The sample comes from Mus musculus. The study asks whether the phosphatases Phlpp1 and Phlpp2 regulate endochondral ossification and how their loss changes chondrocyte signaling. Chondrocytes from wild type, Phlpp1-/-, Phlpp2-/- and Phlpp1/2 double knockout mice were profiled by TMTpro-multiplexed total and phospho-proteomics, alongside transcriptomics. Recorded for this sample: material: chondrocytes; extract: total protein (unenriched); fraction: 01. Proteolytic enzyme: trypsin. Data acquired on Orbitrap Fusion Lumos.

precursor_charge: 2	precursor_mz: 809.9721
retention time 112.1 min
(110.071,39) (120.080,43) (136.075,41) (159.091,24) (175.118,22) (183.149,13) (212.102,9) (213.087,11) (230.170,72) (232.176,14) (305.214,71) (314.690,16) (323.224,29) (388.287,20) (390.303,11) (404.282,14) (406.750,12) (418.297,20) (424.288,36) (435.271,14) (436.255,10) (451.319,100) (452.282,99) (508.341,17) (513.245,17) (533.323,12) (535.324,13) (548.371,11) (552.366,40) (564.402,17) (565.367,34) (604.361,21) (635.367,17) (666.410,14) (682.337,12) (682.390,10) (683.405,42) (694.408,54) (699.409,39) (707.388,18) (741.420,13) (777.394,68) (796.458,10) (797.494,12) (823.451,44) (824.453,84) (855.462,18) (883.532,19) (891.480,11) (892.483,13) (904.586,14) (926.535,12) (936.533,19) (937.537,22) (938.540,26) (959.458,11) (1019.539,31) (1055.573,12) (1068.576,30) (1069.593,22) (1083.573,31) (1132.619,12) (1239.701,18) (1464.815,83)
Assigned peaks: 451.319 [y1 +K[+304.2071]]; 552.366 [y2 +T]; 683.405 [y3 +M]; 452.282 [b1 +[+304.2071]-F]; 565.367 [b2 +L]; 694.408 [b3 +E]; 823.451 [b4 +E]; 936.533 [b5 +I]; 424.288 [a1]; 666.410 [a3]; 120.080 [imm F]; 305.214 [intact tag]; 937.537 [b5 M+1]; 938.540 [b5 M+2]
Ranked matches: {"[+304.2071]-FLEEIMTK[+304.2071]": "99%"}
PTMs: a TMTpro tag on the N-terminus and a TMTpro tag on K8
Mass error: -0.0 ppm
Share of listed intensity explained: 37%
Source protein: Inosine-5'-monophosphate dehydrogenase 2 (Impdh2, P24547)
Location: 174-181
Protein's organism: Mus musculus
Neutral mass: 1617.930 Da